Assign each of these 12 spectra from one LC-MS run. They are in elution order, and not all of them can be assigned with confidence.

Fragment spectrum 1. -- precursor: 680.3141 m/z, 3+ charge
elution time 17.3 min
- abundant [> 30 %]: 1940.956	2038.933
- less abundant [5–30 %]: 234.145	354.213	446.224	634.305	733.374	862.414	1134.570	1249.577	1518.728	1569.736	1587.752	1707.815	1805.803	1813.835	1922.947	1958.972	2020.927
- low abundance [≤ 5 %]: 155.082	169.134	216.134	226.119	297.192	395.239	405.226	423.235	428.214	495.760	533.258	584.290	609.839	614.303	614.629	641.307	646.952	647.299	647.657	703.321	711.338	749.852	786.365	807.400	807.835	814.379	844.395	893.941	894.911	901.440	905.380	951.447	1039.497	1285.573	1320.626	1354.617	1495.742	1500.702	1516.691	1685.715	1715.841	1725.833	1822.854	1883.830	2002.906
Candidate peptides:
1. GPAKS(ph)PTAN(deam)GSKEVTSPDSK (confidence 90%)
Precursor neutral mass: 2037.920 Da
Peaks accounted for: 155.082 = b2; 216.134 = y2-H2O; 226.119 = b3; 234.145 = y2; 297.192 = int(PAK); 354.213 = b4; 423.235 = b5-H3PO4; 428.214 = y4-H2O; 446.224 = y4; 495.760 = y9++; 533.258 = y5; 634.305 = y6; 647.657 = parent-H3PO4+++; 703.321 = b14++; 711.338 = y14++; 733.374 = y7; 807.400 = b9-H3PO4; 862.414 = y8; 893.941 = y18-H3PO4++; 905.380 = b9; 951.447 = b11-H3PO4; 1134.570 = y11; 1320.626 = y13; 1495.742 = b16-H3PO4; 1518.728 = y15; 1587.752 = y16-H3PO4; 1685.715 = y16; 1707.815 = b18-H3PO4; 1715.841 = y17-H3PO4; 1805.803 = b18; 1813.835 = y17; 2038.933 = parent

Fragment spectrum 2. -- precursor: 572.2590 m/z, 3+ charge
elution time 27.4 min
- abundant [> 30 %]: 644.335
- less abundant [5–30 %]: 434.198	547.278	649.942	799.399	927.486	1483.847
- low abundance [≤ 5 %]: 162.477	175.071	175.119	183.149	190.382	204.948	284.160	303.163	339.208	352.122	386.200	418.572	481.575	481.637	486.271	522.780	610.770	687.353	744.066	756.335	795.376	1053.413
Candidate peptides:
1. SSS(ph)GSSSKPSVPLGSDR (confidence 60%)
2. SS(ph)SGSSSKPSVPLGSDR (confidence 10%)
3. S(ph)SSGSSSKPSVPLGSDR (confidence 5%)
The fragments leave the site open.
Precursor neutral mass: 1713.755 Da
Peaks accounted for (best match): 175.071 = b2; 175.119 = y1; 284.160 = int(PSV); 303.163 = int(SSK); 434.198 = y4; 547.278 = y5; 644.335 = y6; 687.353 = y14++; 927.486 = y9; 1053.413 = b11-H2O

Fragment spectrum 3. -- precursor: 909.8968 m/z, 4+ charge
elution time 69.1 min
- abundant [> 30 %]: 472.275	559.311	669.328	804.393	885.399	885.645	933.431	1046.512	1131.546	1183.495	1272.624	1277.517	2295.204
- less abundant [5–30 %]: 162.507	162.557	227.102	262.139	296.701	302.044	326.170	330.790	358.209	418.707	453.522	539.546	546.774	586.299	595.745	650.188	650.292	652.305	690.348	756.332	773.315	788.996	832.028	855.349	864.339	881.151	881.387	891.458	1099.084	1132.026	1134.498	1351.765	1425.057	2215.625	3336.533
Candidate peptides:
1. N(deam)GERKT(ph)PEGS(ph)ASPVQGQHGATNPELENMSPLDK (confidence 90%)
Precursor neutral mass: 3635.558 Da
Peaks accounted for: 227.102 = int(PE); 262.139 = y2; 326.170 = int(PLD); 472.275 = y4; 559.311 = y5; 586.299 = b5; 595.745 = b11-H3PO4++; 669.328 = b6-H3PO4; 690.348 = y6; 788.996 = b22+++; 804.393 = y7; 885.399 = parent-H3PO4++++; 885.645 = parent-H3PO4++++ 13C; 933.431 = y8; 1046.512 = y9; 1131.546 = y21++; 1272.624 = y11; 1277.517 = b12-H3PO4

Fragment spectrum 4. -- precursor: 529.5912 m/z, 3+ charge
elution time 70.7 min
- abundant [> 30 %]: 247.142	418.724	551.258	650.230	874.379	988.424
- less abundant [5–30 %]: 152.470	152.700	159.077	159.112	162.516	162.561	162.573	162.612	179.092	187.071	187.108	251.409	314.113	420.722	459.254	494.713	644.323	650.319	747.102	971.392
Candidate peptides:
1. DAISVLNN(deam)DGQHFR (confidence 80%)
Precursor neutral mass: 1585.752 Da
Peaks accounted for: 159.077 = a2; 159.112 = int(SV-CO); 187.071 = b2; 187.108 = int(SV); 459.254 = y3; 494.713 = y8++; 551.258 = y9++; 644.323 = y5; 874.379 = y7; 971.392 = y8-NH3; 988.424 = y8

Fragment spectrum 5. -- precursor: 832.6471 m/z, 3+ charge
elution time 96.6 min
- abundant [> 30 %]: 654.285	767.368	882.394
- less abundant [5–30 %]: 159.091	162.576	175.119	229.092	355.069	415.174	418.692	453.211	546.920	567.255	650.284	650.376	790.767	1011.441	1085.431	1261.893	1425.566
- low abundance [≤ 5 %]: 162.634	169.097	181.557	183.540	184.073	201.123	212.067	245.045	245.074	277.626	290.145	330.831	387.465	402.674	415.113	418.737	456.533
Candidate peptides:
1. NNWKDWEDDS(ph)DEDLSNYDR (confidence 99%)
Precursor neutral mass: 2494.919 Da; Specificity: one end was not made by the enzyme
Peaks accounted for: 159.091 = W immonium; 175.119 = y1; 201.123 = int(LS); 212.067 = b2-NH3; 229.092 = b2; 290.145 = y2; 415.174 = b3; 453.211 = y3; 567.255 = y4; 654.285 = y5; 767.368 = y6; 882.394 = y7; 1011.441 = y8; 1085.431 = y17-H3PO4++

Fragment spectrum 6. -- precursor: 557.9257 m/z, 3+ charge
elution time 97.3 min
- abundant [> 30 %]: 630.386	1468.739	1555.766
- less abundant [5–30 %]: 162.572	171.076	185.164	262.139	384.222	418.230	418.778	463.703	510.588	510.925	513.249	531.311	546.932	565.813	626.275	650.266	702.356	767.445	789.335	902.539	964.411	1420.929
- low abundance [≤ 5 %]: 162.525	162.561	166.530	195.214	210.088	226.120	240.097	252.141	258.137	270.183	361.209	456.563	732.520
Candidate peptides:
1. S(ph)TSGESLYHVLGVDK (confidence 55%)
2. ST(ph)SGESLYHVLGVDK (confidence 40%)
The fragments leave the site open.
Precursor neutral mass: 1670.755 Da
Peaks accounted for (best match): 171.076 = b2-H3PO4; 262.139 = y2; 270.183 = int(VLG); 361.209 = y3; 384.222 = y7++; 418.230 = y4; 531.311 = y5; 565.813 = y10++; 630.386 = y6; 702.356 = y13++; 767.445 = y7

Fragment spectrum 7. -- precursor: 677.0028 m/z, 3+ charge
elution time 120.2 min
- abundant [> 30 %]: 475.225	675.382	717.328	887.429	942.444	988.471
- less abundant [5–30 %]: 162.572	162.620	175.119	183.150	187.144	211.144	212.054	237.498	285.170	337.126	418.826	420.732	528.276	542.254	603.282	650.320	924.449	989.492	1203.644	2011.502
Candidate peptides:
1. N(deam)GLQQLDTAVTGLNQGQDR (confidence 85%)
Precursor neutral mass: 2027.987 Da
Peaks accounted for: 175.119 = y1; 475.225 = y4; 542.254 = b5; 603.282 = y5; 717.328 = y6; 887.429 = y8; 924.449 = b9-H2O; 942.444 = b9; 988.471 = y9

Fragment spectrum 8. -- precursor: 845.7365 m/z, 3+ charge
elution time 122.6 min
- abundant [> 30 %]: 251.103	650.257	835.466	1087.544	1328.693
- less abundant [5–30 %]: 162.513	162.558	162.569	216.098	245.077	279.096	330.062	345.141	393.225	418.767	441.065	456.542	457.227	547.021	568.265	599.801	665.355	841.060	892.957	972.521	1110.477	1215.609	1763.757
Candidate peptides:
1. DYSQEQIDEVLQN(deam)HTEIVFAR (confidence 90%)
Precursor neutral mass: 2534.188 Da
Peaks accounted for: 216.098 = int(SQ); 245.077 = int(DE); 251.103 = a2; 279.096 = b2; 345.141 = int(SQE); 393.225 = y3; 457.227 = int(IDEV); 599.801 = y10-NH3++; 835.466 = y7; 892.957 = y15++; 972.521 = y8; 1087.544 = y9; 1215.609 = y10; 1328.693 = y11

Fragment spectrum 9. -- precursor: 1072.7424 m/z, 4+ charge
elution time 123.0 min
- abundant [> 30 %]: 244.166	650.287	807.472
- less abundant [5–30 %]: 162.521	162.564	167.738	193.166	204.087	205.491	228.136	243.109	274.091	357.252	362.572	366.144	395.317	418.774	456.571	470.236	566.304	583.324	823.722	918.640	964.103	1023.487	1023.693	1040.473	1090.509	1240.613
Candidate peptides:
1. INQNLNDTLEELENQDMSSDKTQDANHTLS(ph)PGGPAAIPK via the M+2 peak (confidence 40%)
Precursor neutral mass: 4286.940 Da (M+2 peak)
Peaks accounted for: 228.136 = b2; 244.166 = y2; 357.252 = y3; 470.236 = b4; 566.304 = b5-NH3; 583.324 = b5; 807.472 = y9

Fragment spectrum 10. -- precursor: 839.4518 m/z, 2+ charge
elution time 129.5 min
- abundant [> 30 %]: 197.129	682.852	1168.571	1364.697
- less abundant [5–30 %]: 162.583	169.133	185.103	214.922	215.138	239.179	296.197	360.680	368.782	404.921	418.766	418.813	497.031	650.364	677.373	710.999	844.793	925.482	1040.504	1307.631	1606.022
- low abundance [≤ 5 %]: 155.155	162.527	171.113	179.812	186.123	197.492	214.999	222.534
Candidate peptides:
1. ITVPVQN(deam)FTNLQFR (confidence 90%)
Precursor neutral mass: 1676.889 Da
Peaks accounted for: 197.129 = b2-H2O; 215.138 = b2; 296.197 = b3-H2O; 677.373 = y5; 682.852 = y11++; 925.482 = y7; 1040.504 = y8; 1168.571 = y9; 1364.697 = y11

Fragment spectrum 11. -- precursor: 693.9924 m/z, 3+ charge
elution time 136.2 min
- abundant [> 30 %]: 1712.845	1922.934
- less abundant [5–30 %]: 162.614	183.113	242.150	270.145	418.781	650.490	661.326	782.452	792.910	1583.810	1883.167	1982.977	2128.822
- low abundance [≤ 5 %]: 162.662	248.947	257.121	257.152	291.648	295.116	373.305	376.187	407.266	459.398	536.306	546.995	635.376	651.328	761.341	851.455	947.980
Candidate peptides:
1. SS(ph)IETDRVSQDFVEFLK (confidence 70%)
2. S(ph)SIETDRVSQDFVEFLK (confidence 10%)
3. SSIETDRVS(ph)QDFVEFLK (confidence 5%)
The fragments leave the site open.
Precursor neutral mass: 2078.955 Da
Peaks accounted for (best match): 270.145 = b3-H3PO4; 376.187 = int(FVE); 407.266 = y3; 536.306 = y4; 635.376 = y5; 661.326 = parent-H3PO4+++; 782.452 = y6; 947.980 = y16-H3PO4++; 1583.810 = y13; 1712.845 = y14

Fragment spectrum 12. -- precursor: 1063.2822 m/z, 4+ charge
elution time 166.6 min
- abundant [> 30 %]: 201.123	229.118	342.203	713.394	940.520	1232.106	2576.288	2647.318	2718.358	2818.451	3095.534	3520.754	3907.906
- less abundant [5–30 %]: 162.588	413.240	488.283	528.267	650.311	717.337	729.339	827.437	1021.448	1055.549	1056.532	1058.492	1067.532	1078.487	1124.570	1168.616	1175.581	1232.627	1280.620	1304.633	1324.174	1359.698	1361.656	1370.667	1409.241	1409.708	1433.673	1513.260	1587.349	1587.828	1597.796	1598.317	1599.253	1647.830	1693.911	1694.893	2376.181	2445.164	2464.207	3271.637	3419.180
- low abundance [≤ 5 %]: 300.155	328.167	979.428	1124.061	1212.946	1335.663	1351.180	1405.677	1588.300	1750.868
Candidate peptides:
1. DLIADSNPMVVANAVAALSEISESHPNSNLLDLNPQNINK and a sodium ion in place of a proton (+21.982 Da), position not fixed by the fragments (confidence 90%)
Precursor neutral mass: 4249.100 Da
Peaks accounted for: 201.123 = a2; 229.118 = b2; 300.155 = y5-NH3++; 328.167 = int(PMV); 342.203 = b3; 413.240 = b4; 488.283 = y4; 528.267 = y9++; 713.394 = y6; 827.437 = y7; 940.520 = y8; 979.428 = b9; 1055.549 = y9; 1067.532 = y19++; 1078.487 = b10; 1124.061 = y20++; 1168.616 = y10; 1232.106 = y22++; 1324.174 = y24++; 1351.180 = y25-NH3++; 1359.698 = y25++; 1405.677 = a14; 1409.241 = y26++; 1433.673 = b14; 1693.911 = y15; 2376.181 = y21; 2445.164 = y22-H2O; 2576.288 = y23; 2647.318 = y24; 2718.358 = y25; 3271.637 = y31; 3520.754 = b34-NH3

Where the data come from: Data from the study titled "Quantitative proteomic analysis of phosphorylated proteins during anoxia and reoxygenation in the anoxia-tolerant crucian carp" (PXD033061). The origin of the sample is Carassius carassius. The sample: material: brain; extract: phosphopeptides (TiO2 enrichment). Proteolysis was carried out with trypsin. The mass spectrometer was Q Exactive.